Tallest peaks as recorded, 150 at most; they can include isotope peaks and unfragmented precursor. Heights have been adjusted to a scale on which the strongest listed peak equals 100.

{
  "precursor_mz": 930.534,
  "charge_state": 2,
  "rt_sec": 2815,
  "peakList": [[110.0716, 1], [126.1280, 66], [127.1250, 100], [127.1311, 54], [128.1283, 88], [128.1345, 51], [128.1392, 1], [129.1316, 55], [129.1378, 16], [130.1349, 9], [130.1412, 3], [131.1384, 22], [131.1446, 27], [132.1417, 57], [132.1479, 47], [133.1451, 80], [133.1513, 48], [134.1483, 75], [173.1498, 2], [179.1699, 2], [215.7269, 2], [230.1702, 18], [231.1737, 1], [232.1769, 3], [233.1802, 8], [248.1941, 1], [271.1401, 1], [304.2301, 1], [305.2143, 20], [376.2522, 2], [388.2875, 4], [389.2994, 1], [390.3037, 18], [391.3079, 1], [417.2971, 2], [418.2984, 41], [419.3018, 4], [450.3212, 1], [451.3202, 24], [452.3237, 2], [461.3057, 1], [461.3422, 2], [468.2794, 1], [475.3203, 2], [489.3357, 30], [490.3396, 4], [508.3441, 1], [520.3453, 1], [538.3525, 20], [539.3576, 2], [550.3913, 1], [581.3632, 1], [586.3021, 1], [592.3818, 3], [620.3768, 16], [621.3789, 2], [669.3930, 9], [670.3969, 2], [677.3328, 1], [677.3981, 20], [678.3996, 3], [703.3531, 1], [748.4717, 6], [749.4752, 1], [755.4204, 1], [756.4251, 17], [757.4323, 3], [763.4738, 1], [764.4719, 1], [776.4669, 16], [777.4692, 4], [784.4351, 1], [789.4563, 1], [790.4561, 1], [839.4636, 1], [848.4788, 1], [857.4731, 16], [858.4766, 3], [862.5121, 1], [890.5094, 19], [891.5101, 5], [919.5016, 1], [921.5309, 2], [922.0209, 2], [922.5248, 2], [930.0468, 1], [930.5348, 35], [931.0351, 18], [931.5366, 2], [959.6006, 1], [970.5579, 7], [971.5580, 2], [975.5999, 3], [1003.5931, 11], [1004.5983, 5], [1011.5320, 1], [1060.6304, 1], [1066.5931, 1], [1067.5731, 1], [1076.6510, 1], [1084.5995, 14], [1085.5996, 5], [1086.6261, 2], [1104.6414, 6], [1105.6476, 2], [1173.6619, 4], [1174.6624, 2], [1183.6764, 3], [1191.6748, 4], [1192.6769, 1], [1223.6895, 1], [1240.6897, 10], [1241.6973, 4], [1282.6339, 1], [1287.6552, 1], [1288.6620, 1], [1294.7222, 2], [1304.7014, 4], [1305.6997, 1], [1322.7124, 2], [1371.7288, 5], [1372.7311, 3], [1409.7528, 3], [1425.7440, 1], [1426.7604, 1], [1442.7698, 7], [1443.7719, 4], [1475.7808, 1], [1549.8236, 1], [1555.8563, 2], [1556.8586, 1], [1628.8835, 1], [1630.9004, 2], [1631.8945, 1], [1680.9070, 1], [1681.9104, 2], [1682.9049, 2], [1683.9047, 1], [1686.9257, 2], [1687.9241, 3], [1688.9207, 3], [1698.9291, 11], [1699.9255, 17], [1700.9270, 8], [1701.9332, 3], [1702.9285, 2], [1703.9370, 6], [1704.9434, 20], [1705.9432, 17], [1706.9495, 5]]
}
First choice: (+304.21)-LAMGVNLTSMSK(+304.21) 0.99
Modified residues: a TMTpro tag on the N-terminus and a TMTpro tag on K12
Molecular formula: C68[13C]14H144N16[15N]4O23S2
Theoretical neutral mass: 1859.0506 Da
Explained intensity: 87%
Species: Homo sapiens
Observed mass: 1859.053 Da
Termini: one end was not made by the enzyme
Order taken from the database: none
Fragment ions: 126.13 reporter ion | 127.13 reporter ion | 127.13 reporter ion | 128.13 reporter ion | 128.13 reporter ion | 128.14 reporter ion | 129.13 reporter ion | 129.14 reporter ion | 130.13 reporter ion | 130.14 reporter ion | 131.14 reporter ion | 131.14 reporter ion | 132.14 reporter ion | 132.15 reporter ion | 133.15 reporter ion | 133.15 reporter ion | 134.15 reporter ion | 271.14 internal GVN | 305.21 whole tag | 390.30 a1 | 391.31 a1 isotope | 418.30 b1 | 419.30 b1 isotope | 451.32 y1 | 452.32 y1 isotope | 461.34 a2 | 489.34 b2 | 490.34 b2 isotope | 520.35 y2-H2O | 538.35 y2 | 539.36 y2 isotope | 592.38 a3 | 620.38 b3 | 621.38 b3 isotope | 669.39 y3 | 670.40 y3 isotope | 677.40 b4 | 678.40 b4 isotope | 748.47 a5 | 749.48 a5 isotope | 756.43 y4 | 757.43 y4 isotope | 776.47 b5 | 777.47 b5 isotope | 839.46 y5-H2O | 857.47 y5 | 858.48 y5 isotope | 862.51 a6 | 890.51 b6 | 891.51 b6 isotope | 921.53 parent-H2O^2+ | 922.02 parent-NH3^2+ | 922.52 parent-NH3^2+ isotope | 930.53 parent^2+ | 931.04 parent^2+ isotope | 931.54 parent^2+ 2nd isotope | 970.56 y6 | 971.56 y6 isotope | 975.60 a7 | 1003.59 b7 | 1004.60 b7 isotope | 1066.59 y7-H2O | 1067.57 y7-NH3 | 1076.65 a8 | 1084.60 y7 | 1085.60 y7 isotope | 1086.63 b8-H2O | 1104.64 b8 | 1105.65 b8 isotope | 1173.66 b9-H2O | 1174.66 b9-H2O isotope | 1183.68 y8 | 1191.67 b9 | 1192.68 b9 isotope | 1240.69 y9 | 1241.70 y9 isotope | 1294.72 a10 | 1304.70 b10-H2O | 1305.70 b10-H2O isotope | 1322.71 b10 | 1371.73 y10 | 1372.73 y10 isotope | 1409.75 b11 | 1425.74 y11-NH3 | 1442.77 y11 | 1443.77 y11 isotope

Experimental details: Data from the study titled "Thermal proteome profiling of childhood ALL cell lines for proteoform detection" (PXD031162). Organism: Homo sapiens. Experimental condition: material: cells; health: childhood B cell precursor acute lymphoblastic leukemia; extract: soluble protein after heat treatment; fraction: 56. Cleavage enzyme: trypsin. MS/MS on Q Exactive HF, fragmentation by HCD.